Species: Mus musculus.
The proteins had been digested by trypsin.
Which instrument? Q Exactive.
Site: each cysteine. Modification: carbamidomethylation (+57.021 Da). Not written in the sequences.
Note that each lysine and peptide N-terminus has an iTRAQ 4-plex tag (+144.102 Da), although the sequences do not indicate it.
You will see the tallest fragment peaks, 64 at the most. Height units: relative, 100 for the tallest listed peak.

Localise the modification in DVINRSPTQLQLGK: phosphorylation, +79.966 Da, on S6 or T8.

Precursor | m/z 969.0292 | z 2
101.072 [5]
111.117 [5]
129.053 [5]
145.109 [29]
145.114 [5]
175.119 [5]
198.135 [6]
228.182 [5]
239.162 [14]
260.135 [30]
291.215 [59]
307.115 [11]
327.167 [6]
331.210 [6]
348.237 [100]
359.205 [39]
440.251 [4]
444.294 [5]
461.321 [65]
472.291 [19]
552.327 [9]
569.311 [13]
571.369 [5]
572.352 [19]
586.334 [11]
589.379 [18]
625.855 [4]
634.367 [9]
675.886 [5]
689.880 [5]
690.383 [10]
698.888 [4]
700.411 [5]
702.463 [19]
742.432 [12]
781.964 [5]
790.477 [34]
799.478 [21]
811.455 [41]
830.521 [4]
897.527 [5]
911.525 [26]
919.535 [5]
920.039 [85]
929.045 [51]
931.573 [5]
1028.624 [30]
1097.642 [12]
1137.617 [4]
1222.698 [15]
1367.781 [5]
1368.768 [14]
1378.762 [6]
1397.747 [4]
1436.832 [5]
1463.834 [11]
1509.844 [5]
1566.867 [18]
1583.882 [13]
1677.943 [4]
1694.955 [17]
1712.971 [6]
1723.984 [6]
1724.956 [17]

The assignment to S6 agrees with y7 at 931.573 and y8 at 1028.624, while the assignment to T8 does not. The site is S6, and the peptide is written DVINRS(+79.97)PTQLQLGK.

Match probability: 99%
Fragment assignments: 291.215 = y1; 348.237 = y2; 461.321 = y3; 589.379 = y4; 702.463 = y5; 830.521 = y6; 931.573 = y7; 1028.624 = y8; 260.135 = b1; 359.205 = b2; 472.291 = b3; 586.334 = b4; 742.432 = b5; 571.369 = y4-H2O; 572.352 = y4-NH3; 1097.642 = y9-H3PO4; 1367.781 = y11-H3PO4; 790.477 = y13-H3PO4 2+; 569.311 = b4-NH3; 811.455 = b6-H3PO4; 1137.617 = b9-H3PO4; 625.855 = b10-H3PO4 2+; 1378.762 = b11-H3PO4; 689.880 = b11-H3PO4 2+; 331.210 = a2; 444.294 = a3; 920.039 = precursor-H3PO4 2+; 327.167 = int PTQ; 440.251 = int PTQL; 101.072 = Q immonium; 145.109 = whole tag